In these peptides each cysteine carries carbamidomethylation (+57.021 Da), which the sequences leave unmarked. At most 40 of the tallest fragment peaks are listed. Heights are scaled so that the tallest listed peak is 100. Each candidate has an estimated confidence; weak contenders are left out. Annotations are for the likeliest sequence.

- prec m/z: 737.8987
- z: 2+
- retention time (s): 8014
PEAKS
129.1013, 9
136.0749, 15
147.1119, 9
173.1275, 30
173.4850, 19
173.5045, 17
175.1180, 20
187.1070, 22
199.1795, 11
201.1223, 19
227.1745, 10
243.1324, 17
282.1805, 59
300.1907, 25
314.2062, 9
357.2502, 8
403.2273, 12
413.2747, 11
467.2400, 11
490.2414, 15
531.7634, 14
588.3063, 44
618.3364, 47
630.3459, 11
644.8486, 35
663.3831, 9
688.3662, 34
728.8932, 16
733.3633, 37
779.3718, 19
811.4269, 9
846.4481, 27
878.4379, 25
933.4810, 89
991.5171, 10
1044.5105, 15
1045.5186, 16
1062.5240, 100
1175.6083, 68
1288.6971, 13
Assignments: 175.12 = y1, 490.24 = y3, 618.34 = y4, 733.36 = y5, 846.45 = y6, 933.48 = y7, 467.24 = y7²⁺, 1062.52 = y8, 531.76 = y8²⁺, 1175.61 = y9, 588.31 = y9²⁺, 1288.70 = y10, 644.85 = y10²⁺, 688.37 = y11²⁺, 187.11 = b2, 300.19 = b3, 413.27 = b4, 1044.51 = y8-H2O, 282.18 = b3-H2O, 728.89 = prec-H2O²⁺, 173.13 = int. SI-CO, 199.18 = int. IL-CO, 201.12 = int. SI, 227.17 = int. IL, 243.13 = int. LE, 314.21 = int. SIL, 1045.52 = y8-H2O 13C
Sequence: VSILESLDKWER, firm, 99%
Modified residues: none
Formula: C66H107N17O21
Theoretical neutral mass: 1473.7827 Da
Matched intensity: 82%
Cleavages seen: 10 of 11
Protein match: cAMP-dependent protein kinase type I-alpha regulatory subunit (Prkar1a, Q9DBC7)
Protein positions: 253-264
Precursor neutral mass: 1473.783 Da
Residues whose order the peaks leave open: W10-E11
Probable second peptide in the scan: LGEHNIDVLEGNEQFINAAK/3 at m/z 737.71, with 147.11 = y1, 403.23 = y4, 663.38 = y6, 779.37 = b7, 878.44 = b8, 991.52 = b9

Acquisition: Biological source: Mus musculus. Protein cleavage by trypsin. Which instrument and fragmentation? Orbitrap Fusion Lumos and HCD.